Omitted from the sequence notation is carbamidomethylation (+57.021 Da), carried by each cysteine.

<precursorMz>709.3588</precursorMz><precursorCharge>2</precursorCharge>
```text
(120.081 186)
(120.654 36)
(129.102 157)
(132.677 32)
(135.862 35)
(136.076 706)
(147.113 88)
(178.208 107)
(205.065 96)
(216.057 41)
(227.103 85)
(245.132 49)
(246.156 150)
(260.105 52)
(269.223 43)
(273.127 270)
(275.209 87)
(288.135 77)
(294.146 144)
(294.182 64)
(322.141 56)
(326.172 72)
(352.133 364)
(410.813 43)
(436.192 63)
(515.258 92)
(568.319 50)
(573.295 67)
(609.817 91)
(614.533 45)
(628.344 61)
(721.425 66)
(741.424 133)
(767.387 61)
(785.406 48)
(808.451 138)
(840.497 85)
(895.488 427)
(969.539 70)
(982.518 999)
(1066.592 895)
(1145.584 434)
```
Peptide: M[Oxidation]GFPEVILPGDAR
Conf.: 99%
Elemental formula: C63H100N16O19S
Matched intensity: 49%
Bond coverage: 8 of 12
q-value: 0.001
Protein match: Dedicator of cytokinesis protein 1 isoform X1 (LOC113495489, A0A7E5VP45)
Protein's organism: Trichoplusia ni
Neutral mass: 1416.703 Da
Residues the ladder does not order: M1-G2, P9-D11, A12-R13
Peak annotations: 982.518 [b9-H2O], 1066.592 [y10], 352.133 [b3], 120.081 [immonium F], 246.156 [y2], 741.424 [y7], 205.065 [b2], 515.258 [y5], 840.497 [y8], 227.103 [internal-PE], 288.135 [b3-CH4SO], 326.172 [internal-PEV], 969.539 [y9], 628.344 [y6]

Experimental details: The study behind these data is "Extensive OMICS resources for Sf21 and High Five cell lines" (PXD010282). The study's record names Spodoptera frugiperda and Trichoplusia ni. Protein cleavage by trypsin. Note that fragments of known charge are reported as if singly charged.